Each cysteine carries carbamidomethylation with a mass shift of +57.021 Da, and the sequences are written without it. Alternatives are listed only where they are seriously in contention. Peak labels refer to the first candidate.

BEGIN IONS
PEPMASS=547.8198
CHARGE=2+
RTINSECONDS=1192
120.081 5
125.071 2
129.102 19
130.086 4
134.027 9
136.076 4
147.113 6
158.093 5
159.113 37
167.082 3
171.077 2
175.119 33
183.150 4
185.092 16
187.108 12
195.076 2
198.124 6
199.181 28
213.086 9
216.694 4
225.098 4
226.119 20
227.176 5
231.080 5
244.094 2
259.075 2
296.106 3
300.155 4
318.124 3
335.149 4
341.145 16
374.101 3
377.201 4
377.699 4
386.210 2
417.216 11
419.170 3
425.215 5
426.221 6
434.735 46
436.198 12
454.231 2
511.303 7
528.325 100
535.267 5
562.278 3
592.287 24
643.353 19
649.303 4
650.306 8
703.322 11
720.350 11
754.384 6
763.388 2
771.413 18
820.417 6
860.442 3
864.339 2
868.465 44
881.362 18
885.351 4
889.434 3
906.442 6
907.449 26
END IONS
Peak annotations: y1 +R = 175.12, y4 +PQK = 528.33, y5 +D = 643.35, y6 +Q = 771.41, y6(2+) = 386.21, y7 +P = 868.47, y7(2+) = 434.74, b2 +LL = 227.18, y1-NH3 = 158.09, y4-NH3 = 511.30, y6-NH3 = 754.38, y6-H2O(2+) = 377.20, y6-NH3(2+) = 377.70, y7-NH3(2+) = 426.22, a2 = 199.18, int(DP-CO) = 185.09, int(PQ-CO) = 198.12, int(DP) = 213.09, int(PQ) = 226.12, int(QD) = 244.09, int(PQD) = 341.15, int(LPQD) = 454.23
Suggested sequence: LLPQDPQKR, 99%
Mods: none
Chemical formula: C48H83N15O14
Precursor mass error: +0.6 ppm
Bond coverage: 5 of 8
Protein's organism: Mus musculus

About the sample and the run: In terms of species, the sample is from Mus musculus. The sample: material: prostate; treatment: untreated; time: 8 weeks. Digested with trypsin. Data were collected with HCD fragmentation on Q Exactive.